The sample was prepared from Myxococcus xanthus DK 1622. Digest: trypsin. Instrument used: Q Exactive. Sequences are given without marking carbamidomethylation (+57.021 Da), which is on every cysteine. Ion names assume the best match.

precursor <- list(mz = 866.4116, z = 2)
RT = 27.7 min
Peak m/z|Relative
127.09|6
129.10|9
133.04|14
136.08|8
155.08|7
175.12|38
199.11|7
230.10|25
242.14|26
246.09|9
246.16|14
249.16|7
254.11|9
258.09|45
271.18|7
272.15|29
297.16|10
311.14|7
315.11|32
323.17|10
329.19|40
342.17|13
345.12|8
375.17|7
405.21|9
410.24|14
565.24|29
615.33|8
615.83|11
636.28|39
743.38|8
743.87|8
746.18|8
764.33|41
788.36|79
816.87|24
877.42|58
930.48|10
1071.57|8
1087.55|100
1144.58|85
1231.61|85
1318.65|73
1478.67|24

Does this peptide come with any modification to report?
No, none.

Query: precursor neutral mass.
1730.809 Da = 2 × (m/z − 1.00728).

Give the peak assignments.
175.12 y1; 405.21 y3; 565.24 y4; 636.28 y5; 764.33 y6; 877.42 y7; 1087.55 y9; 1144.58 y10; 1231.61 y11; 1318.65 y12; 1478.67 y13; 788.36 y14^2; 816.87 y15^2; 129.10 a2; 127.09 int(GP-CO); 155.08 int(GP); 230.10 int(PC-CO); 258.09 int(PC); 315.11 int(GPC); 345.12 int(PCS); 133.04 imm(C(cam))

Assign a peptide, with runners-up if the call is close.
VGPCSSGPILQACTER - 0.99

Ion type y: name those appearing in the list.
y1, y3, y4, y5, y6, y7, y9, y10, y11, y12, y13, y14 and y15.

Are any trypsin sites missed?
Zero.